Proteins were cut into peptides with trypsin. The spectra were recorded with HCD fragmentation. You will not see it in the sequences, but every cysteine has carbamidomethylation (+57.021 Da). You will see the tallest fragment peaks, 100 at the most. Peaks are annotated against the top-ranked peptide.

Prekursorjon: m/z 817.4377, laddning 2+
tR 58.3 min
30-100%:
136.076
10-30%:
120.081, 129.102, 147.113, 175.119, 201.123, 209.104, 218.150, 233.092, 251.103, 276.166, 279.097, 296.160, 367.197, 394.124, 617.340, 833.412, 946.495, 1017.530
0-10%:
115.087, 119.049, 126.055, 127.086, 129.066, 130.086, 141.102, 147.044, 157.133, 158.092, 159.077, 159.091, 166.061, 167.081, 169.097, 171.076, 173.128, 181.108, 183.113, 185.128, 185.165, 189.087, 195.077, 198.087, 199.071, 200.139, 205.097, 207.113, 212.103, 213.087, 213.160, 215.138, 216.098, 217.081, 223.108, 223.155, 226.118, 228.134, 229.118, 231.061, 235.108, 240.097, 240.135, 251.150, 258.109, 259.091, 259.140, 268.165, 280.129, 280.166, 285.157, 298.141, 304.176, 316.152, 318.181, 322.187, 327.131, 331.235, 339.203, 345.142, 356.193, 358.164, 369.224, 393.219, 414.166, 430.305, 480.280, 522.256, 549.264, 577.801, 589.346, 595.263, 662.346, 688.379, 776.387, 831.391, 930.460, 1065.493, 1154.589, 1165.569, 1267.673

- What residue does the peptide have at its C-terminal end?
  The residue is arginine (R).

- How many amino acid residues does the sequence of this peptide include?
  Number of residues: 16.

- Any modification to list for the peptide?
  Yep: cyclisation to pyroglutamate on the N-terminus.

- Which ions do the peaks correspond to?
  175.119 y1, 276.166 y2, 549.264 y5, 662.346 y6, 776.387 y7, 833.412 y8, 946.495 y9, 1017.530 y10, 1154.589 y11, 577.801 y11 2+, 1267.673 y12, 296.160 b3, 367.197 b4, 480.280 b5, 617.340 b6, 688.379 b7, 158.092 y1-NH3, 259.140 y2-NH3, 207.113 b2-H2O, 268.165 a3, 339.203 a4, 589.346 a6, 285.157 LGN internal, 322.187 ALH internal, 356.193 ALGN internal

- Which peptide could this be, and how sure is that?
  #1 [Gln->pyro-Glu]-QLAALHALGNISGETR (0.99)

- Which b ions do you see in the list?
  b3, b4, b5, b6 and b7.

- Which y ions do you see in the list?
  y1, y2, y5, y6, y7, y8, y9, y10, y11 and y12.